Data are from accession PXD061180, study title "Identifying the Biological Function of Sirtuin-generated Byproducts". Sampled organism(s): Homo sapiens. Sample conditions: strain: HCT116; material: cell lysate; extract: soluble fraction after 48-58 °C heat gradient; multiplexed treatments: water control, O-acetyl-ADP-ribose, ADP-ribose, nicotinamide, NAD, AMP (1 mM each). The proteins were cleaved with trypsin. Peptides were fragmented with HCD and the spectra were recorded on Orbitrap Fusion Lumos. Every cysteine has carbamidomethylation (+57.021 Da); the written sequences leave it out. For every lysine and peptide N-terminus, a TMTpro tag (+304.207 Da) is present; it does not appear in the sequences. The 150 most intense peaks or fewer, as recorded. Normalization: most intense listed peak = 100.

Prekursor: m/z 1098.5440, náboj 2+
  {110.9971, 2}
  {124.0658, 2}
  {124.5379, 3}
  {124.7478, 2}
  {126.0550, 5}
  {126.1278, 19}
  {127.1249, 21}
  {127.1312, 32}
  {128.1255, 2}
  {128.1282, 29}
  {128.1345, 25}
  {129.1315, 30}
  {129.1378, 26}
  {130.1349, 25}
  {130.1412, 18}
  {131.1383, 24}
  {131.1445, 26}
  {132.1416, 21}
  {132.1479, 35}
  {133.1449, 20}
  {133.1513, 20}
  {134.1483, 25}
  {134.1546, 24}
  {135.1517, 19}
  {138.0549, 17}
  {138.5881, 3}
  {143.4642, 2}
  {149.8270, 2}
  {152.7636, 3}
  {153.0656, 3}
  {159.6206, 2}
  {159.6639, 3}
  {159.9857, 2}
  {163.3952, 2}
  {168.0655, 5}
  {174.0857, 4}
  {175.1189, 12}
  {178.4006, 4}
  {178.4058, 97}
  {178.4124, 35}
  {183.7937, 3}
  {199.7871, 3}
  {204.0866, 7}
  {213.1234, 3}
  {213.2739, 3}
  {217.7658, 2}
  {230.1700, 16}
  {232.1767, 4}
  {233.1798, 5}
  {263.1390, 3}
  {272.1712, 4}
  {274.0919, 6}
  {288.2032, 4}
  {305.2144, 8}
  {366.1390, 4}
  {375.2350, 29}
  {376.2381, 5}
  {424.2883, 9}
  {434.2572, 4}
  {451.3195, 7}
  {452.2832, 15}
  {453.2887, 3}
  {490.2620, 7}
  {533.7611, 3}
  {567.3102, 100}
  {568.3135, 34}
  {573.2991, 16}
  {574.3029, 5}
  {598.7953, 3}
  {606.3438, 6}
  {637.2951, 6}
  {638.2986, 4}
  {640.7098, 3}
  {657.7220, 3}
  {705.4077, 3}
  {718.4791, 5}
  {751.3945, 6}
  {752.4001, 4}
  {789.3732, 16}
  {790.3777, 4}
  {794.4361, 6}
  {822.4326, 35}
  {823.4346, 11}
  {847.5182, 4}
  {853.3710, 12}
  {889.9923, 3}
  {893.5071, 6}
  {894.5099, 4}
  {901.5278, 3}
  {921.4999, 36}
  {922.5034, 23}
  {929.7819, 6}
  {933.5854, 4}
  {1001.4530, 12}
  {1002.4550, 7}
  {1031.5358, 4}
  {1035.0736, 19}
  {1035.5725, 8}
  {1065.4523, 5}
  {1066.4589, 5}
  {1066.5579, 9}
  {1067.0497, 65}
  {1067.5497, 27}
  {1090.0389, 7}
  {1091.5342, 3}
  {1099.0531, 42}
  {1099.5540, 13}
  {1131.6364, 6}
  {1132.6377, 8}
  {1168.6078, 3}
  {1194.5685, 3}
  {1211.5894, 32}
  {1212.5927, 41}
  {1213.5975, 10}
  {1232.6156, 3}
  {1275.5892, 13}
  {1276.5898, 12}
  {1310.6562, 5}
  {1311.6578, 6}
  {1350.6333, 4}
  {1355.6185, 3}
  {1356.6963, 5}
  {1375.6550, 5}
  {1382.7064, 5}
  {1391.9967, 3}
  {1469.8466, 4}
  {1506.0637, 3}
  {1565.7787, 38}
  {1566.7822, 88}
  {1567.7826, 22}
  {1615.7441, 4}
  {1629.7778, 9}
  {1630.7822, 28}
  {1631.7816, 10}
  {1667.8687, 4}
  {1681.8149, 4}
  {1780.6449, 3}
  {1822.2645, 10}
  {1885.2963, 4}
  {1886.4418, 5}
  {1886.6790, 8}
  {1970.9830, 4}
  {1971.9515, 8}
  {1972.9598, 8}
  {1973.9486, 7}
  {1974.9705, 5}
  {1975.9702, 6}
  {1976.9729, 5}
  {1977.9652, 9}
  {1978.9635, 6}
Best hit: FDPSAVPLPDTDM(ox)DSLR (confidence 0.99)
Mods: oxidation on M13; Molecular formula: C89[13C]7H151N21[15N]2O33S; Monoisotopic mass: 2195.0741 Da; Matched intensity: 57%; Protein match: tRNA (cytosine(72)-C(5))-methyltransferase NSUN6 (NSUN6, Q8TEA1); Residues: 424-440; Order not fixed by the main ion series: P3-S4, P7-L8, P9-D10, T11-D12
Fragment assignments: 126.1278 [reporter ion], 127.1249 [reporter ion], 127.1312 [reporter ion], 128.1255 [reporter ion], 128.1282 [reporter ion], 128.1345 [reporter ion], 129.1315 [reporter ion], 129.1378 [reporter ion], 130.1349 [reporter ion], 130.1412 [reporter ion], 131.1383 [reporter ion], 131.1445 [reporter ion], 132.1416 [reporter ion], 132.1479 [reporter ion], 133.1449 [reporter ion], 133.1513 [reporter ion], 134.1483 [reporter ion], 134.1546 [reporter ion], 135.1517 [reporter ion], 175.1189 [y1], 288.2032 [y2], 305.2144 [whole tag], 375.2350 [y3], 376.2381 [y3 13C], 424.2883 [a1], 452.2832 [b1], 453.2887 [b1 13C], 490.2620 [y4], 567.3102 [b2], 568.3135 [b2 13C], 573.2991 [y5-64], 574.3029 [y5-64 13C], 637.2951 [y5], 638.2986 [y5 13C], 751.3945 [b4], 752.4001 [b4 13C], 789.3732 [y7-64], 790.3777 [y7-64 13C], 794.4361 [a5], 822.4326 [b5], 823.4346 [b5 13C], 853.3710 [y7], 893.5071 [a6], 894.5099 [a6 13C], 921.4999 [b6], 922.5034 [b6 13C], 1001.4530 [y9-64], 1002.4550 [y9-64 13C], 1065.4523 [y9], 1066.4589 [y9 13C], 1090.0389 [p-17(2+)], 1131.6364 [b8], 1132.6377 [b8 13C], 1211.5894 [y11-64], 1212.5927 [y11-64 13C], 1213.5975 [y11-64 13C2], 1275.5892 [y11], 1276.5898 [y11 13C], 1310.6562 [y12-64], 1311.6578 [y12-64 13C], 1565.7787 [y15-64], 1629.7778 [y15]